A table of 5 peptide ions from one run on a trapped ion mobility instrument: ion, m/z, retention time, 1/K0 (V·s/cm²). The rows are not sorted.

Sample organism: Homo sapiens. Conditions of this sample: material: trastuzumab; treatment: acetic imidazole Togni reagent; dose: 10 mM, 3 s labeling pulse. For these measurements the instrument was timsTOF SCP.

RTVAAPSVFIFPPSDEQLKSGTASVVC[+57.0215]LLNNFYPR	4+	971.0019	50.2	0.970
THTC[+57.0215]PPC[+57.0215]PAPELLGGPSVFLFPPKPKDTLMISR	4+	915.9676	42.7	0.993
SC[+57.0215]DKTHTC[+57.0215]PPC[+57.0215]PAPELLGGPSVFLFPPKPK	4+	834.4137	40.4	1.034
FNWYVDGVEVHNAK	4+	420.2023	33.4	0.751
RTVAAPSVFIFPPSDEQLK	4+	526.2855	38.6	0.823